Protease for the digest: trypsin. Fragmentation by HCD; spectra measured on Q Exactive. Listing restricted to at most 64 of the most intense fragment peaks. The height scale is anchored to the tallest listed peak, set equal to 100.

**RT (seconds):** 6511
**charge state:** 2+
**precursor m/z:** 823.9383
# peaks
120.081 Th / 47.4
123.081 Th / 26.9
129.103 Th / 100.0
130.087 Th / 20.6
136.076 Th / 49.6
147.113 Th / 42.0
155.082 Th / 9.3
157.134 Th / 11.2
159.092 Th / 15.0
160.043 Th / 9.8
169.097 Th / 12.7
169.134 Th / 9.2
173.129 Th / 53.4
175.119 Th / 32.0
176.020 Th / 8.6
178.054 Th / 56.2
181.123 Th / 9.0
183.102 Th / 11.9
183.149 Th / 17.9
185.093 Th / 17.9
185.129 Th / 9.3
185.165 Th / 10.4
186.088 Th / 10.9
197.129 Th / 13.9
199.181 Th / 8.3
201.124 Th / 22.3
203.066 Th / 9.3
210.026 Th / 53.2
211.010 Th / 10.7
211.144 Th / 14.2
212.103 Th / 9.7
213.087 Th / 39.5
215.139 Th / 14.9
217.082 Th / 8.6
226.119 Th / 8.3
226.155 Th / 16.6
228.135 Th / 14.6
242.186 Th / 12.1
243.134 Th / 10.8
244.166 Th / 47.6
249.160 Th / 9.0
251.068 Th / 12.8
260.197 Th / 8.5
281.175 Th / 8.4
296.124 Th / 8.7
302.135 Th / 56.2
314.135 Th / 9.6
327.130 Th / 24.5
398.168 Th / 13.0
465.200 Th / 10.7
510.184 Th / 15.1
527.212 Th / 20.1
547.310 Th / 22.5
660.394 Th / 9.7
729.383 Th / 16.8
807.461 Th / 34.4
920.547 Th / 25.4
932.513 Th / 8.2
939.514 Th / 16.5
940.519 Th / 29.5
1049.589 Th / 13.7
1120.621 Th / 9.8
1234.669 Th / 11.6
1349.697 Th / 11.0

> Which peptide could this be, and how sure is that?
  SIPDNAEIFIADTLK, probability 99%

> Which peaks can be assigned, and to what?
imm. F 120.081
y1-H2O 129.103
y1-NH3 130.087
y1 147.113
a2 173.129
b2 201.124
y2-H2O 242.186
y2 260.197
PDN internal 327.130
PDNA internal 398.168
PDNAE internal 527.212
y5 547.310
y6 660.394
y7 807.461
y8 920.547
y9 1049.589
y10 1120.621
y11 1234.669
y12 1349.697

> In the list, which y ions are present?
y1, y2, y5, y6, y7, y8, y9, y10, y11 and y12.

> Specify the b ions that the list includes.
b2.